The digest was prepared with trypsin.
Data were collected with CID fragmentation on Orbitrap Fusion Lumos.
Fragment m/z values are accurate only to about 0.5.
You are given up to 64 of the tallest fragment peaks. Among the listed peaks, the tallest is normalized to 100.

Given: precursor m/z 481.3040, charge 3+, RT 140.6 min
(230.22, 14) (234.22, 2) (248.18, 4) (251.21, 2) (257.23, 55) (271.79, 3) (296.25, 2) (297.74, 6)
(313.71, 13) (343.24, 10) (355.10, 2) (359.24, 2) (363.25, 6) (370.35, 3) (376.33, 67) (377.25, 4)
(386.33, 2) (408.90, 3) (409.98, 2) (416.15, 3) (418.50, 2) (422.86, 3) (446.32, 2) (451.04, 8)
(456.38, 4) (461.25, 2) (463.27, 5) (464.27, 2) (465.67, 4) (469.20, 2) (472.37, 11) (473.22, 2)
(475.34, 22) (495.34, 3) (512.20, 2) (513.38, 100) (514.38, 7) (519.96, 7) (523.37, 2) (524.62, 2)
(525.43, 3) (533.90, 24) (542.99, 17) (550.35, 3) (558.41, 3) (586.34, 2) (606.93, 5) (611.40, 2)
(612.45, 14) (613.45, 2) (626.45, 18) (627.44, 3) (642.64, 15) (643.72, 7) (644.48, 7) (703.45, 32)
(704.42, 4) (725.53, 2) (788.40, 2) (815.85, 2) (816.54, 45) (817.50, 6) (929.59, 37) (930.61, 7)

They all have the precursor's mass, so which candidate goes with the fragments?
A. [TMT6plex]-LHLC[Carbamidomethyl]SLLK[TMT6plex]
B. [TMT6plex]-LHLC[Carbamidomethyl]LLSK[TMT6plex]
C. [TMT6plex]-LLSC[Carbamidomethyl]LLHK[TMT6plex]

Chosen: C ([TMT6plex]-LLSC[Carbamidomethyl]LLHK[TMT6plex]). Match counts for b and y ions: 5 for A, 6 for B and 14 for C.

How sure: 99%
Annotation: y2++ = 257.23, y3++ = 313.71, b1+ = 343.24, y4++ = 370.35, y1+ = 376.33, y1+ 13C = 377.25, b5++ = 408.90, b2+ = 456.38, precursor-H2O+++ = 475.34, y2-H2O+ = 495.34, y2+ = 513.38, y2+ 13C = 514.38, b7++ = 533.90, y7++ = 550.35, y3+ = 626.45, y3+ 13C = 627.44, b4+ = 703.45, b4+ 13C = 704.42, b5+ = 816.54, b5+ 13C = 817.50, b6+ = 929.59, b6+ 13C = 930.61